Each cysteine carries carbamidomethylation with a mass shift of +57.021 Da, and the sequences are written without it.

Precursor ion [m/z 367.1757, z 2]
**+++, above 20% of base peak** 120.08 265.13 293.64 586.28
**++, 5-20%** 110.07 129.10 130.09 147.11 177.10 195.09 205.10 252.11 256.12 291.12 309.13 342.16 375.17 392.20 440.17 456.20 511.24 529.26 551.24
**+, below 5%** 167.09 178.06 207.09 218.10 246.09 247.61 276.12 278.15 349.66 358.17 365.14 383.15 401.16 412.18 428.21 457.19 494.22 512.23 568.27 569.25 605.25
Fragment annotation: {"H immonium": 110.07, "F immonium": 120.08, "y1-H2O": 129.10, "y1-NH3": 130.09, "y1": 147.11, "internal GH-CO": 167.09, "a2": 177.10, "internal GH": 195.09, "b2": 205.10, "internal NM-CO": 218.10, "internal NM": 246.09, "internal HN": 252.11, "y4²⁺": 265.13, "y2": 278.15, "y5²⁺": 293.64, "internal GHN": 309.13, "b3": 342.16, "precursor-H2O²⁺": 358.17, "y3-NH3": 375.17, "internal HNM": 383.15, "y3": 392.20, "a4": 428.21, "internal GHNM": 440.17, "b4": 456.20, "y4-H2O": 511.24, "y4": 529.26, "y5-NH3": 569.25, "y5": 586.28}
Interpretation: FGHNMK
Conf.: 98%
Elemental formula: C32H48N10O8S | Theoretical neutral mass: 732.3377 Da | Mass error: -1.2 ppm | Species: Homo sapiens | Residues the ladder does not order: none

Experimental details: organism=Homo sapiens. Peptide fragmentation: HCD.